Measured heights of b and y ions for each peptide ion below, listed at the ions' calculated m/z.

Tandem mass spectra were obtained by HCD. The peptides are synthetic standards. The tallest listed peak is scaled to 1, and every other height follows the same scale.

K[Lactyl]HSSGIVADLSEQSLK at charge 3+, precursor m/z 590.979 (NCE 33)
#1 {147.113, 0.14} "y1"
#2 {260.197, 0.06} "y2"
#3 {338.182, 0.24} "b2"
#4 {341.680, 0.01} "b6++"
#5 {347.229, 0.12} "y3"
#6 {391.214, 0.06} "b7++"
#7 {402.727, 0.02} "y7++"
#8 {425.214, 0.05} "b3"
#9 {426.732, 0.02} "b8++"
#10 {475.287, 0.10} "y4"
#11 {484.246, 0.03} "b9++"
#12 {512.246, 0.03} "b4"
#13 {540.788, 0.01} "b10++"
#14 {545.293, 0.01} "y10++"
#15 {569.268, 0.22} "b5"
#16 {584.304, 0.01} "b11++"
#17 {604.330, 0.15} "y5"
#18 {682.352, 1.00} "b6"
#19 {691.362, 0.67} "y6"
#20 {781.420, 0.31} "b7"
#21 {804.446, 0.22} "y7"
#22 {852.457, 0.06} "b8"
#23 {919.473, 0.36} "y8"
#24 {967.484, 0.28} "b9"
#25 {990.510, 0.31} "y9"
#26 {1080.568, 0.02} "b10"
#27 {1089.579, 0.03} "y10"

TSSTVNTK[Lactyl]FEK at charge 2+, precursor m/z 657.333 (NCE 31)
#1 {147.113, 0.48} "y1"
#2 {189.087, 0.97} "b2"
#3 {276.119, 0.09} "b3"
#4 {276.155, 0.06} "y2"
#5 {377.167, 0.18} "b4"
#6 {423.224, 0.26} "y3"
#7 {476.235, 0.24} "b5"
#8 {519.777, 0.03} "y8++"
#9 {623.340, 0.30} "y4"
#10 {691.326, 0.20} "b7"
#11 {724.388, 0.35} "y5"
#12 {838.430, 1.00} "y6"
#13 {937.499, 0.47} "y7"
#14 {1038.547, 0.24} "y8"
#15 {1125.579, 0.59} "y9"
#16 {1212.611, 0.06} "y10"

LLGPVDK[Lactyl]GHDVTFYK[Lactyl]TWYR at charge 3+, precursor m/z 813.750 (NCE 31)
#1 {175.119, 0.27} "y1"
#2 {227.175, 0.64} "b2"
#3 {284.197, 0.10} "b3"
#4 {338.182, 0.19} "y2"
#5 {413.216, 0.16} "y5++"
#6 {494.748, 0.13} "y6++"
#7 {524.262, 0.25} "y3"
#8 {568.282, 0.04} "y7++"
#9 {625.309, 0.48} "y4"
#10 {668.340, 0.01} "y9++"
#11 {794.383, 0.14} "y11++"
#12 {825.425, 0.37} "y5"
#13 {852.483, 0.01} "b8"
#14 {922.952, 0.24} "y13++"
#15 {958.494, 0.03} "b16++"
#16 {980.465, 0.30} "y14++"
#17 {988.489, 0.54} "y6"
#18 {1030.000, 0.20} "y15++"
#19 {1051.533, 0.03} "b17++"
#20 {1078.526, 0.50} "y16++"
#21 {1107.037, 1.00} "y17++"
#22 {1135.557, 0.25} "y7"
#23 {1163.579, 0.16} "y18++"
#24 {1203.637, 0.04} "b11"
#25 {1236.605, 0.29} "y8"
#26 {1304.684, 0.04} "b12"
#27 {1335.673, 0.24} "y9"
#28 {1450.700, 0.23} "y10"
#29 {1451.753, 0.01} "b13"
#30 {1587.759, 0.01} "y11"
#31 {1644.781, 0.16} "y12"

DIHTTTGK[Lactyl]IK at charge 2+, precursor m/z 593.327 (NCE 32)
#1 {147.113, 0.68} "y1"
#2 {229.118, 0.10} "b2"
#3 {260.197, 0.10} "y2"
#4 {366.177, 0.57} "b3"
#5 {460.313, 0.03} "y3"
#6 {467.225, 0.11} "b4"
#7 {479.272, 1.00} "y8++"
#8 {517.334, 0.06} "y4"
#9 {535.814, 0.11} "y9++"
#10 {568.273, 0.06} "b5"
#11 {618.382, 0.11} "y5"
#12 {719.430, 0.37} "y6"
#13 {820.477, 0.85} "y7"
#14 {926.458, 0.18} "b8"
#15 {957.536, 0.19} "y8"
#16 {1039.542, 0.10} "b9"

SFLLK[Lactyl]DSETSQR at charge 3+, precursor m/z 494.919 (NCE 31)
#1 {175.119, 0.40} "y1"
#2 {195.608, 0.02} "y3++"
#3 {235.108, 0.81} "b2"
#4 {246.132, 0.12} "y4++"
#5 {303.178, 0.15} "y2"
#6 {348.192, 0.56} "b3"
#7 {354.170, 0.02} "y6++"
#8 {388.713, 0.01} "b6++"
#9 {390.210, 0.43} "y3"
#10 {461.276, 0.11} "b4"
#11 {491.257, 1.00} "y4"
#12 {511.741, 0.01} "y8++"
#13 {568.283, 0.01} "y9++"
#14 {590.790, 0.02} "b10++"
#15 {620.300, 0.26} "y5"
#16 {624.825, 0.01} "y10++"
#17 {661.392, 0.07} "b5"
#18 {707.332, 0.22} "y6"
#19 {776.419, 0.13} "b6"
#20 {822.359, 0.21} "y7"
#21 {863.451, 0.04} "b7"
#22 {992.494, 0.01} "b8"
#23 {1022.475, 0.08} "y8"
#24 {1135.559, 0.01} "y9"

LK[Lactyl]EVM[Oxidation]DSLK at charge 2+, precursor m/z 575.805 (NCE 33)
#1 {147.113, 0.23} "y1"
#2 {260.197, 0.08} "y2"
#3 {314.207, 0.44} "b2"
#4 {347.229, 0.20} "y3"
#5 {443.250, 0.20} "b3"
#6 {462.256, 0.13} "y4"
#7 {519.263, 0.26} "y8++"
#8 {542.318, 0.04} "b4"
#9 {609.291, 0.16} "y5"
#10 {708.360, 0.35} "y6"
#11 {804.381, 0.01} "b6"
#12 {837.402, 1.00} "y7"
#13 {891.413, 0.01} "b7"
#14 {1037.518, 0.38} "y8"

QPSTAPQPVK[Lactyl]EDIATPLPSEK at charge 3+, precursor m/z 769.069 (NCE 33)
#1 {147.113, 0.37} "y1"
#2 {226.119, 0.07} "b2"
#3 {276.155, 0.49} "y2"
#4 {313.151, 0.04} "b3"
#5 {414.198, 0.73} "b4"
#6 {460.240, 0.38} "y4"
#7 {485.235, 0.12} "b5"
#8 {573.324, 0.20} "y5"
#9 {582.288, 0.05} "b6"
#10 {700.369, 0.07} "y12++"
#11 {807.400, 0.09} "b8"
#12 {906.468, 0.87} "b9"
#13 {1015.526, 0.06} "b19++"
#14 {1040.544, 0.07} "y19++"
#15 {1350.654, 1.00} "b12"
#16 {1463.738, 0.10} "b13"

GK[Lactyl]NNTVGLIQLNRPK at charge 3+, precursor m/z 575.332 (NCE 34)
#1 {147.113, 0.06} "y1"
#2 {244.166, 0.14} "y2"
#3 {258.145, 0.53} "b2"
#4 {314.200, 0.02} "y5++"
#5 {343.677, 0.02} "b6++"
#6 {372.188, 0.11} "b3"
#7 {378.230, 0.04} "y6++"
#8 {400.267, 0.05} "y3"
#9 {434.772, 0.12} "y7++"
#10 {485.272, 0.02} "b9++"
#11 {486.231, 0.07} "b4"
#12 {514.310, 0.38} "y4"
#13 {519.825, 0.21} "y9++"
#14 {569.359, 0.15} "y10++"
#15 {587.278, 0.06} "b5"
#16 {619.883, 0.17} "y11++"
#17 {627.394, 0.61} "y5"
#18 {676.904, 0.14} "y12++"
#19 {686.347, 0.02} "b6"
#20 {733.926, 0.42} "y13++"
#21 {743.368, 0.04} "b7"
#22 {755.452, 0.95} "y6"
#23 {856.452, 0.05} "b8"
#24 {868.536, 0.58} "y7"
#25 {981.620, 0.14} "y8"
#26 {1038.642, 1.00} "y9"
#27 {1137.710, 0.28} "y10"
#28 {1238.758, 0.12} "y11"

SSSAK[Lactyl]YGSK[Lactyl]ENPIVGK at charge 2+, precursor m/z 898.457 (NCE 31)
#1 {147.113, 0.28} "y1"
#2 {175.071, 0.03} "b2"
#3 {204.134, 1.00} "y2"
#4 {262.103, 0.11} "b3"
#5 {303.203, 0.26} "y3"
#6 {333.140, 0.15} "b4"
#7 {416.287, 0.04} "y4"
#8 {513.340, 0.33} "y5"
#9 {533.257, 0.27} "b5"
#10 {627.382, 0.13} "y6"
#11 {632.333, 0.05} "y11++"
#12 {642.291, 0.02} "b11++"
#13 {696.320, 0.14} "b6"
#14 {732.391, 0.08} "y12++"
#15 {753.341, 0.03} "b7"
#16 {756.425, 0.08} "y7"
#17 {956.541, 0.02} "y8"
#18 {1043.573, 0.16} "y9"
#19 {1100.595, 0.69} "y10"
#20 {1169.532, 0.15} "b10"
#21 {1263.658, 0.65} "y11"
#22 {1463.774, 0.10} "y12"
#23 {1534.811, 0.02} "y13"

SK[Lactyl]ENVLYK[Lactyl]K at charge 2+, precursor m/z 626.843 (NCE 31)
#1 {147.113, 0.70} "y1"
#2 {266.124, 0.01} "b4++"
#3 {288.155, 0.80} "b2"
#4 {347.229, 1.00} "y2"
#5 {417.198, 0.21} "b3"
#6 {510.292, 0.46} "y3"
#7 {531.241, 0.08} "b4"
#8 {553.790, 0.10} "b8++"
#9 {583.327, 0.11} "y8++"
#10 {623.376, 0.34} "y4"
#11 {630.309, 0.15} "b5"
#12 {722.445, 0.11} "y5"
#13 {743.393, 0.04} "b6"
#14 {836.488, 0.36} "y6"
#15 {906.457, 0.09} "b7"
#16 {965.530, 0.58} "y7"
#17 {1106.573, 0.06} "b8"
#18 {1165.646, 0.01} "y8"

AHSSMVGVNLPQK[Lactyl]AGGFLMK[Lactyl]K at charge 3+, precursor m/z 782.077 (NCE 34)
#1 {147.113, 0.03} "y1"
#2 {209.103, 0.03} "b2"
#3 {307.142, 0.01} "b6++"
#4 {347.229, 0.04} "y2"
#5 {383.167, 0.01} "b4"
#6 {385.187, 0.01} "b8++"
#7 {478.269, 0.02} "y3"
#8 {514.208, 0.01} "b5"
#9 {591.353, 0.01} "y4"
#10 {613.276, 0.03} "b6"
#11 {670.298, 0.04} "b7"
#12 {674.868, 0.03} "y11++"
#13 {711.364, 0.01} "b13++"
#14 {731.410, 0.08} "y12++"
#15 {738.422, 0.01} "y5"
#16 {769.366, 0.04} "b8"
#17 {795.443, 0.01} "y6"
#18 {852.465, 0.06} "y7"
#19 {877.438, 0.02} "b17++"
#20 {883.409, 0.06} "b9"
#21 {923.502, 0.05} "y8"
#22 {996.493, 0.04} "b10"
#23 {1123.618, 0.04} "y9"
#24 {1221.604, 0.02} "b12"
#25 {1251.677, 1.00} "y10"
#26 {1348.729, 0.05} "y11"

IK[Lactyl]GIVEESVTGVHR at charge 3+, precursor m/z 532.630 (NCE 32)
#1 {156.593, 0.01} "y2++"
#2 {175.119, 0.34} "y1"
#3 {206.127, 0.01} "y3++"
#4 {234.638, 0.05} "y4++"
#5 {285.161, 0.19} "y5++"
#6 {312.178, 0.14} "y2"
#7 {314.207, 0.16} "b2"
#8 {334.696, 0.03} "y6++"
#9 {356.716, 0.01} "b6++"
#10 {371.229, 0.26} "b3"
#11 {378.212, 0.04} "y7++"
#12 {411.246, 0.06} "y3"
#13 {442.733, 0.03} "y8++"
#14 {464.753, 0.06} "b8++"
#15 {468.268, 0.51} "y4"
#16 {484.313, 0.23} "b4"
#17 {507.254, 0.02} "y9++"
#18 {556.788, 0.06} "y10++"
#19 {569.315, 1.00} "y5"
#20 {583.381, 0.19} "b5"
#21 {641.841, 0.05} "y12++"
#22 {642.856, 0.01} "b12++"
#23 {668.384, 0.20} "y6"
#24 {712.424, 0.15} "b6"
#25 {741.899, 0.03} "y13++"
#26 {755.416, 0.20} "y7"
#27 {841.467, 0.04} "b7"
#28 {884.458, 0.14} "y8"
#29 {928.499, 0.05} "b8"
#30 {1013.501, 0.09} "y9"
#31 {1027.567, 0.01} "b9"
#32 {1112.569, 0.03} "y10"
#33 {1282.675, 0.01} "y12"

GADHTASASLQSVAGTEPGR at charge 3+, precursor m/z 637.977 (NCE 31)
#1 {129.066, 0.06} "b2"
#2 {175.119, 0.29} "y1"
#3 {232.140, 0.02} "y2"
#4 {244.093, 0.01} "b3"
#5 {277.122, 0.01} "b6++"
#6 {329.193, 0.44} "y3"
#7 {356.156, 0.01} "b8++"
#8 {381.152, 0.04} "b4"
#9 {399.672, 0.09} "b9++"
#10 {456.215, 0.11} "b10++"
#11 {458.236, 0.15} "y4"
#12 {482.199, 0.10} "b5"
#13 {501.254, 0.04} "y10++"
#14 {520.244, 0.02} "b11++"
#15 {553.237, 0.13} "b6"
#16 {559.283, 0.20} "y5"
#17 {613.294, 0.03} "b13++"
#18 {616.305, 1.00} "y6"
#19 {640.269, 0.09} "b7"
#20 {687.342, 0.77} "y7"
#21 {711.306, 0.07} "b8"
#22 {786.410, 0.10} "y8"
#23 {798.338, 0.26} "b9"
#24 {873.442, 0.26} "y9"
#25 {892.432, 0.02} "y18++"
#26 {911.422, 0.12} "b10"
#27 {1001.501, 0.07} "y10"
#28 {1039.480, 0.03} "b11"
#29 {1126.512, 0.04} "b12"

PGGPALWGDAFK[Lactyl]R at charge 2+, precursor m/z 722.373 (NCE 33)
#1 {155.081, 0.24} "b2"
#2 {175.119, 1.00} "y1"
#3 {212.103, 0.25} "b3"
#4 {375.235, 0.76} "y2"
#5 {380.193, 0.18} "b5"
#6 {493.277, 0.15} "b6"
#7 {522.303, 0.26} "y3"
#8 {708.367, 0.20} "y5"
#9 {1064.552, 0.11} "y8"